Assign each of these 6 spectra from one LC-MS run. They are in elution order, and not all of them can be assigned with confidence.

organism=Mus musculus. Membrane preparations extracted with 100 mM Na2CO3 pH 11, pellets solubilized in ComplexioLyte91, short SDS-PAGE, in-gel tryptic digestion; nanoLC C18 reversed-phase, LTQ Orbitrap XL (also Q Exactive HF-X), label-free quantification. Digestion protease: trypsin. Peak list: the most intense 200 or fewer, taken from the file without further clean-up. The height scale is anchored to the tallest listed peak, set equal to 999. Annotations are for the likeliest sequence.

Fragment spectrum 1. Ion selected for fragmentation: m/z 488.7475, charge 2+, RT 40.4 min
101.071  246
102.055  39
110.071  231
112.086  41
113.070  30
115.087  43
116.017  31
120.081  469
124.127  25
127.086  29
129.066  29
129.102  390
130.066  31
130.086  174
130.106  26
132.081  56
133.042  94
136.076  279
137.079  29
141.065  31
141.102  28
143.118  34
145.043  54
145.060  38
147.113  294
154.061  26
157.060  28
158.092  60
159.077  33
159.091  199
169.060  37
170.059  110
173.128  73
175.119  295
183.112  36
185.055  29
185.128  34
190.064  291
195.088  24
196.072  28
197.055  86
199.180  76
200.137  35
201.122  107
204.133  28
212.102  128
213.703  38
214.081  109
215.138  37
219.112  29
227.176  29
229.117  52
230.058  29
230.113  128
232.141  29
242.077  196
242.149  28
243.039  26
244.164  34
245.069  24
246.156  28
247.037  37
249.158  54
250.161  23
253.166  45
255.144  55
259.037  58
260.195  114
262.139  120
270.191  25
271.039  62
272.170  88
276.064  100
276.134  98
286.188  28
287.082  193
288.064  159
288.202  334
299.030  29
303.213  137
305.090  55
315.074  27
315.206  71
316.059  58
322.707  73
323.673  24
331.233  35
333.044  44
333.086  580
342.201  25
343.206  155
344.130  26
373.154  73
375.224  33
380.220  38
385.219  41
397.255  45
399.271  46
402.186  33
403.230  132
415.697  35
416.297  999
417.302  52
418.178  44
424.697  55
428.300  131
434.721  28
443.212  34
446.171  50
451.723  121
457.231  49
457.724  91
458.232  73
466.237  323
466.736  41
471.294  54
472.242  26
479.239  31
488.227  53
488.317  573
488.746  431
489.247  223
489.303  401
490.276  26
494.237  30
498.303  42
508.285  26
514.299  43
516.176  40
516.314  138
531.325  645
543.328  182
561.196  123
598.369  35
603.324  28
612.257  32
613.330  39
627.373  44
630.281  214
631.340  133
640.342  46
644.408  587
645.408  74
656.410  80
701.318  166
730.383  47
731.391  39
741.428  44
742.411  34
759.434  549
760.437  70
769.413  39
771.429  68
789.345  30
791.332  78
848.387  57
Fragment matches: 147.113 is y1 +K | 303.213 is y2 +R | 416.297 is y3 +I | 531.325 is y4 +D | 644.408 is y5 +I | 322.707 is y5 2+ | 759.434 is y6 +D | 380.220 is y6 2+ | 333.086 is b2 +[+57.0215]-C[+57.0215]D | 446.171 is b3 +I | 561.196 is b4 +D | 415.697 is b6 2+ +IR | 129.102 is y1-H2O | 130.086 is y1-NH3 | 286.188 is y2-NH3 | 399.271 is y3-NH3 | 514.299 is y4-NH3 | 741.428 is y6-H2O | 742.411 is y6-NH3 | 315.074 is b2-H2O | 190.064 is a1 | 305.090 is a2 | 418.178 is a3 | 488.746 is p 2+ | 342.201 is internal-IDI | 385.219 is internal-DIR | 457.231 is internal-DIDI | 498.303 is internal-IDIR | 112.086 is R-NH3 immonium | 133.042 is C(cam) immonium | 130.106 is y1-H2O iso1 | 417.302 is y3 iso1 | 489.247 is p 2+ iso1 | 645.408 is y5 iso1 | 760.437 is y6 iso1
Call: [+57.0215]-C[+57.0215]DIDIRK
Est. probability: 0.90
Not ruled out: n/a
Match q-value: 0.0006

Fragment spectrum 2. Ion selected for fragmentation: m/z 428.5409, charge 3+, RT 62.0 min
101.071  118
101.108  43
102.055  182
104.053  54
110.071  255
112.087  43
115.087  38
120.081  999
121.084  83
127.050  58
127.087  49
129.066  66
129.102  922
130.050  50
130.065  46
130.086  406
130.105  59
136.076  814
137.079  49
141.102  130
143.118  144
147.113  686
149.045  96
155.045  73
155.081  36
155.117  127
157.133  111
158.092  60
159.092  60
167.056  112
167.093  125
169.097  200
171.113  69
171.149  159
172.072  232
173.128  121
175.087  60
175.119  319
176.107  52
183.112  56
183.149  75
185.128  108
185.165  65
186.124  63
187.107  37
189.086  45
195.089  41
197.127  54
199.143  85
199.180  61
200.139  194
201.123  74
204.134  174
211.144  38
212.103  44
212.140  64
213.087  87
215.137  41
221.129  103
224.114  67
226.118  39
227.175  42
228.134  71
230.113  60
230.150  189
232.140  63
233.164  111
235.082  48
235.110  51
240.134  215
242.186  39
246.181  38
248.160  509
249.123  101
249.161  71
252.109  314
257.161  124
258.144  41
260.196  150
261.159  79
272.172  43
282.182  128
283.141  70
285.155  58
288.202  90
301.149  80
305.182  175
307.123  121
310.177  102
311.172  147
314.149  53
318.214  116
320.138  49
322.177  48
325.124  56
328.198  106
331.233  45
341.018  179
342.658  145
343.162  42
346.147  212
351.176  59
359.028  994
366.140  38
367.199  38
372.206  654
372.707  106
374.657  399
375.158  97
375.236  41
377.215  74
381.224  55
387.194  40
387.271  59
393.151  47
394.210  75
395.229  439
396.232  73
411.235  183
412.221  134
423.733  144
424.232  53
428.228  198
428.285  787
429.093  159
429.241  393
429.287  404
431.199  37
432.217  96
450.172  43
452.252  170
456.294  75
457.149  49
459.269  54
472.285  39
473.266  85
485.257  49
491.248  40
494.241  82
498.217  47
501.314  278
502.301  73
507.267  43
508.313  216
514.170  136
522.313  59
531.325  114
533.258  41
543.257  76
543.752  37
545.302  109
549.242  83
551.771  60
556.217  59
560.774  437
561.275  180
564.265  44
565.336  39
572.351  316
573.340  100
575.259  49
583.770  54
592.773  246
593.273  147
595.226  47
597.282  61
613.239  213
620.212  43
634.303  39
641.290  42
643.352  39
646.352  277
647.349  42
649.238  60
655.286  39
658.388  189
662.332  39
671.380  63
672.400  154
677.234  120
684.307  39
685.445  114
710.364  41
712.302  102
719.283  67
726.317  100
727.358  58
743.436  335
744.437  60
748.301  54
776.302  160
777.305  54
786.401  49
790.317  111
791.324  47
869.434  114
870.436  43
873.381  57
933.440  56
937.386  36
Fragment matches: 147.113 is y1 +K | 248.160 is y2 +T | 395.229 is y3 +F | 508.313 is y4 +L | 671.380 is y5 +Y | 786.401 is y6 +D | 933.440 is y7 +M[+15.9949] | 564.265 is y8 2+ +H[+57.0215] | 592.773 is y9 2+ +G | 351.176 is b3 +VGH[+57.0215] | 498.217 is b4 +M[+15.9949] | 613.239 is b5 +D | 307.123 is b5 2+ | 776.302 is b6 +Y | 130.086 is y1-NH3 | 230.150 is y2-H2O | 377.215 is y3-H2O | 869.434 is y7-CH4SO | 560.774 is y9-CH4SO 2+ | 583.770 is y9-H2O 2+ | 549.242 is b5-CH4SO | 595.226 is b5-H2O | 712.302 is b6-CH4SO | 129.102 is a2 | 457.149 is internal-H[+57.0215]M[+15.9949]D | 514.170 is internal-GH[+57.0215]M[+15.9949]D | 620.212 is internal-H[+57.0215]M[+15.9949]DY | 101.108 is K immonium | 104.053 is M immonium | 110.071 is H immonium | 120.081 is F immonium | 136.076 is Y immonium | 121.084 is F immonium iso1 | 137.079 is Y immonium iso1 | 249.161 is y2 iso1 | 396.232 is y3 iso1 | 561.275 is y9-CH4SO 2+ iso1 | 593.273 is y9 2+ iso1 | 777.305 is b6 iso1 | 870.436 is y7-CH4SO iso1
Call: VGH[+57.0215]M[+15.9949]DYLFTK
Est. probability: 0.50
Not ruled out: VGHM[+15.9949]D[+57.0215]YLFTK (0.20); anything else (0.30)

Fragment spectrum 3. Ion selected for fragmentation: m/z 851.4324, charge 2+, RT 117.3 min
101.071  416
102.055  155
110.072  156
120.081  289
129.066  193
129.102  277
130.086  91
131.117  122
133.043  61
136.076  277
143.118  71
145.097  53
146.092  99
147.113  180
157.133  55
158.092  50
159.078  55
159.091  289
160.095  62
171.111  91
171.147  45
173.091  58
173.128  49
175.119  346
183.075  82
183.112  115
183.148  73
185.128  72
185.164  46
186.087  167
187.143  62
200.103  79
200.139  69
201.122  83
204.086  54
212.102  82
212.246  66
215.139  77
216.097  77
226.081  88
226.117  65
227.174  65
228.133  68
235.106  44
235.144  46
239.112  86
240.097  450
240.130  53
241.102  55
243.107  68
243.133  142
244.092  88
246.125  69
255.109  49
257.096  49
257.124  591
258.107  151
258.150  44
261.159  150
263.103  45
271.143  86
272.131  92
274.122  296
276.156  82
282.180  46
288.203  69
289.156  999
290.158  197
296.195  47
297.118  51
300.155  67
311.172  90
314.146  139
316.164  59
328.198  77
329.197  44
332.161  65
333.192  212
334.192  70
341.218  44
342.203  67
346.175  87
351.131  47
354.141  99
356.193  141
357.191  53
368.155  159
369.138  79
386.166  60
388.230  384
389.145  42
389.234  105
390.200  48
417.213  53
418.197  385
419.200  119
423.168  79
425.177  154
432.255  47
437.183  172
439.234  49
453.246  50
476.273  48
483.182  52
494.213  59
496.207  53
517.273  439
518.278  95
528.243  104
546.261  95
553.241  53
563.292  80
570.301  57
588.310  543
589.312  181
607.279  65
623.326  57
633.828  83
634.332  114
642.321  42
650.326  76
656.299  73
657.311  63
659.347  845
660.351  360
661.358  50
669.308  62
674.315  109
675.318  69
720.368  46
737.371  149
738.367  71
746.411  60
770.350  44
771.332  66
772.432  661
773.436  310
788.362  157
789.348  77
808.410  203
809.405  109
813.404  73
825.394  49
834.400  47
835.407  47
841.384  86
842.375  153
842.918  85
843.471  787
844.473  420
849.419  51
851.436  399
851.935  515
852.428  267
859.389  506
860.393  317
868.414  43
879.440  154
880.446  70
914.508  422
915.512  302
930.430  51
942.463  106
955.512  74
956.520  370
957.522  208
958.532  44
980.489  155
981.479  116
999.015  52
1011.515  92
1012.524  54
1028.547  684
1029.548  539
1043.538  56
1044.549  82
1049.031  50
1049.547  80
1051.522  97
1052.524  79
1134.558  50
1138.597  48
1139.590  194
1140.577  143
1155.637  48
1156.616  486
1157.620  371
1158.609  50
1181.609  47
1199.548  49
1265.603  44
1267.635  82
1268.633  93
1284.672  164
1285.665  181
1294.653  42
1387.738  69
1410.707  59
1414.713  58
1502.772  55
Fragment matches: none
Call: unidentified

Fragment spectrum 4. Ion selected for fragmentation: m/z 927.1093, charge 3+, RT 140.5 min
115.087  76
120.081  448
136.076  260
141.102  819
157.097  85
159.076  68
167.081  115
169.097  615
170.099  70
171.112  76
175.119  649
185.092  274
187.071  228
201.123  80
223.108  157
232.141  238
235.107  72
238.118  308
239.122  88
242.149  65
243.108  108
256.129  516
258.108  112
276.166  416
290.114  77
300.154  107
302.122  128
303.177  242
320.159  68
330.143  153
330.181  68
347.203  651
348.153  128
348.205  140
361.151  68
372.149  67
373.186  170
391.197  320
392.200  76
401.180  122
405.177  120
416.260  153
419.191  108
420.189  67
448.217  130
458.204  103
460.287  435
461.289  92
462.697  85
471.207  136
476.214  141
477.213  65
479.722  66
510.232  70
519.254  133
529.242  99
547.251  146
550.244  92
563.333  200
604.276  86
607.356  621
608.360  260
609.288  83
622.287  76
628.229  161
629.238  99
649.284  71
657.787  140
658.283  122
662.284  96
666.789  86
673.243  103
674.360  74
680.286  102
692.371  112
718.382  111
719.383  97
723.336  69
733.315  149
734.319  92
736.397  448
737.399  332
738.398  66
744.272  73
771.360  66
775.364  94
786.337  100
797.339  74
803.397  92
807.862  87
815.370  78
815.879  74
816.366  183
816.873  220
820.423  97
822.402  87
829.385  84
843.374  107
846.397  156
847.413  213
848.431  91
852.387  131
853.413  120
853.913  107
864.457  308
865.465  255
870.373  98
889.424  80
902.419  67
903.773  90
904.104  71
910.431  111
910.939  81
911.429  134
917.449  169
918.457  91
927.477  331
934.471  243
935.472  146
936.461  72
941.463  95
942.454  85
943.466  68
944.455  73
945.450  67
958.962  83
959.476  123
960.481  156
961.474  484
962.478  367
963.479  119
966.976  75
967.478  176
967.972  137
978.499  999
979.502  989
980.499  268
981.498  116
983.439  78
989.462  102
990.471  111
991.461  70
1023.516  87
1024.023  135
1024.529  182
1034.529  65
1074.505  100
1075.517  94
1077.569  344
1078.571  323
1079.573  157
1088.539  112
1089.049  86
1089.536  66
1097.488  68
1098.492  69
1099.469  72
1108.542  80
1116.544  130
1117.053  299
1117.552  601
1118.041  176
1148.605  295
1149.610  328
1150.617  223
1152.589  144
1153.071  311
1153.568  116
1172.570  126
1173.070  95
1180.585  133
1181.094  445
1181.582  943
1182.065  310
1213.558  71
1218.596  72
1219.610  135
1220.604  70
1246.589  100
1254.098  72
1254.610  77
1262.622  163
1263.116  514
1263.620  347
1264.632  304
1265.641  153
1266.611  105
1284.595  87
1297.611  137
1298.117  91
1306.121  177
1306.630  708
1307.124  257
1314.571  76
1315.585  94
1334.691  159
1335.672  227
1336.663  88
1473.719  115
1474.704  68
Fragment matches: none
Call: unidentified

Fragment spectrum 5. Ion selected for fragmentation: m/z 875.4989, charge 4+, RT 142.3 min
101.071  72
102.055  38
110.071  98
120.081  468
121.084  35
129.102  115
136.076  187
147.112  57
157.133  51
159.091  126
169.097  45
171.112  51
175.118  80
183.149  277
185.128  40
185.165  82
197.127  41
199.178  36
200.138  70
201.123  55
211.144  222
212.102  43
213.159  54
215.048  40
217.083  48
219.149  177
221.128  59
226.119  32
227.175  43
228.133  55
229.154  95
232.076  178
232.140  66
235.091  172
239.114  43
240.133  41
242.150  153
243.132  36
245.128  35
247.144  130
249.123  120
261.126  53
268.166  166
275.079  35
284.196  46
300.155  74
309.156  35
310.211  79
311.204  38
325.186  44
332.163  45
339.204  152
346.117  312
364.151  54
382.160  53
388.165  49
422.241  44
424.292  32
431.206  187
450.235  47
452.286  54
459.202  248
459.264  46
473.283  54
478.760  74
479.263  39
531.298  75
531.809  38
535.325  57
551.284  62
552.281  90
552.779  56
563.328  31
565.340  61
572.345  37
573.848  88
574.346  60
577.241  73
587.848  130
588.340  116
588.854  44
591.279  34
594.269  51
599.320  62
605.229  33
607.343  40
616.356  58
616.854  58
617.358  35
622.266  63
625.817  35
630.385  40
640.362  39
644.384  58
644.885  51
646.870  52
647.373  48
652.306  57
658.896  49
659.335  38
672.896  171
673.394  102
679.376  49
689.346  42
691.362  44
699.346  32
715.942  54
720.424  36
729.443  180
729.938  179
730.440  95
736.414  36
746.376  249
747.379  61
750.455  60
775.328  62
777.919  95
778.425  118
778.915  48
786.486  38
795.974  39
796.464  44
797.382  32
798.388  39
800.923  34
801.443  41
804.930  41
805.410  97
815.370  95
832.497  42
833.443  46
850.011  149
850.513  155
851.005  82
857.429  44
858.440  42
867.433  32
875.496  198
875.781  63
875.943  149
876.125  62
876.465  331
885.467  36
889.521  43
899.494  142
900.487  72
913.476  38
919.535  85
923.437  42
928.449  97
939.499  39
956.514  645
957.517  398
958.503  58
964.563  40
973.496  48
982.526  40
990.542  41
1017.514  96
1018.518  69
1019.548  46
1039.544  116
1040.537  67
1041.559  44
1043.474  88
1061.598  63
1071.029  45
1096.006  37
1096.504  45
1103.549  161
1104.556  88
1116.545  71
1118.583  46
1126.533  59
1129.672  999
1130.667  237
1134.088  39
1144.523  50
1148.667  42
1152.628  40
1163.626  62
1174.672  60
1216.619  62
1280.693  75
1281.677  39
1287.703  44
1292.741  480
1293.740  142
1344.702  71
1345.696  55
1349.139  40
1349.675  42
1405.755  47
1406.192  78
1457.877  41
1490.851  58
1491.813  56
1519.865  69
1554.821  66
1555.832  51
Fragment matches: 175.118 is y1 +R | 232.140 is y2 +G | 473.283 is y4 +LQ | 746.376 is y6 +SE[+57.0215] | 956.514 is y8 +PI | 478.760 is y8 2+ | 1103.549 is y9 +M[+15.9949] | 552.281 is y9 2+ | 1216.619 is y10 +I | 1344.702 is y12 +GA | 1554.821 is y14 +PL | 777.919 is y14 2+ | 247.144 is b2 +VF | 795.974 is b15 2+ | 939.499 is y8-NH3 | 1152.628 is y10-CH4SO | 1280.693 is y12-CH4SO | 833.443 is y15-NH3 2+ | 964.563 is b18-NH3 2+ | 219.149 is a2 | 875.496 is p 4+ | 242.150 is internal-LGA | 268.166 is internal-PLG | 284.196 is internal-IIG | 309.156 is internal-PPN | 325.186 is internal-PNL | 332.163 is internal-AIM[+15.9949] | 339.204 is internal-IQP | 422.241 is internal-PPNL | 452.286 is internal-LIQP | 551.284 is internal-PPNLE | 599.320 is internal-PLGAIM[+15.9949] | 679.376 is internal-PPNLEK | 101.071 is Q immonium | 102.055 is E immonium | 120.081 is F immonium | 121.084 is F immonium iso1 | 479.263 is y8 2+ iso1 | 552.779 is y9 2+ iso1 | 747.379 is y6 iso1 | 778.425 is y14 2+ iso1 | 957.517 is y8 iso1 | 1104.556 is y9 iso1 | 1345.696 is y12 iso1 | 1555.832 is y14 iso1
Call: VFPPNLEKPTLAIIGLIQPLGAIM[+15.9949]PISE[+57.0215]LQGR
Est. probability: 0.40
Not ruled out: anything else (0.60)

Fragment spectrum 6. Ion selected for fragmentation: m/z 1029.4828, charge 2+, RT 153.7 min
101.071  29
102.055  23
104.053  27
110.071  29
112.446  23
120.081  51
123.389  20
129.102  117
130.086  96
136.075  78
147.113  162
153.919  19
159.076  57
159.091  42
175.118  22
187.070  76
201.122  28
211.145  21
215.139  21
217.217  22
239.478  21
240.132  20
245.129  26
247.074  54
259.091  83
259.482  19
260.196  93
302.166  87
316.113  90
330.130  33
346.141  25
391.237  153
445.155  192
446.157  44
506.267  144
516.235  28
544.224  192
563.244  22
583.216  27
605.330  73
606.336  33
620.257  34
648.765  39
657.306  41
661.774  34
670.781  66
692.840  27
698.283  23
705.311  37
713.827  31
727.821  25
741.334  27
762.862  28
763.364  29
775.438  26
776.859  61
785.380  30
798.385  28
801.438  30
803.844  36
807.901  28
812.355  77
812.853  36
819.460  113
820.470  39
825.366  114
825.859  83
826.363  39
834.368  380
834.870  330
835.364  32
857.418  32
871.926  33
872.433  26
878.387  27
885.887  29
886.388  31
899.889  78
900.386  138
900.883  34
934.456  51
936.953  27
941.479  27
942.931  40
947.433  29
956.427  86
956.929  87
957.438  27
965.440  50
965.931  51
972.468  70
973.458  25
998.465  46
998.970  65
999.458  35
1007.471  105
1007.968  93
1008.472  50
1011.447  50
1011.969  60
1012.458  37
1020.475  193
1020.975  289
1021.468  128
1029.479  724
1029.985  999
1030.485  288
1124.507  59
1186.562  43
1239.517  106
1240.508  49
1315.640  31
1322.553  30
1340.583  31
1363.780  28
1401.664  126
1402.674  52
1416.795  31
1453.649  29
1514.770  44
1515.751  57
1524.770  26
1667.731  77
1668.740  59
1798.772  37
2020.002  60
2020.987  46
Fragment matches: 147.113 is y1 +K | 260.196 is y2 +I | 391.237 is y3 +M | 506.267 is y4 +D | 605.330 is y5 +V | 819.460 is y7 +TI | 1186.562 is y10 +TID[+37.9469] | 1401.664 is y12 +SQ | 1514.770 is y13 +I | 871.926 is y15 2+ +EV | 187.070 is b2 +DA | 316.113 is b3 +E | 445.155 is b4 +E | 544.224 is b5 +V | 657.306 is b6 +I | 973.458 is b9 +SQT | 1239.517 is b11 +ID[+37.9469] | 1453.649 is b13 +TI | 1667.731 is b15 +VD | 1798.772 is b16 +M | 129.102 is y1-H2O | 130.086 is y1-NH3 | 801.438 is y7-H2O | 956.427 is b9-NH3 | 1322.553 is b12-H2O | 159.076 is a2 | 1020.475 is p-H2O 2+ | 1020.975 is p-NH3 2+ | 1029.479 is p 2+ | 201.122 is internal-IS | 215.139 is internal-TI | 247.074 is internal-DM | 259.091 is internal-EE | 330.130 is internal-AEE | 346.141 is internal-VDM | 101.071 is Q immonium | 102.055 is E immonium | 104.053 is M immonium | 446.157 is b4 iso1 | 606.336 is y5 iso1 | 820.470 is y7 iso1 | 872.433 is y15 2+ iso1 | 957.438 is b9-NH3 iso1 | 1021.468 is p-NH3 2+ iso1 | 1029.985 is p 2+ iso1 | 1030.485 is p 2+ iso2 | 1402.674 is y12 iso1 | 1668.740 is b15 iso1
Call: DAEEVISQTIDTIVDMIK plus a calcium ion in place of two protons (+37.947 Da), site not determined
Est. probability: 0.90
Not ruled out: n/a
Protein's organism: Mus musculus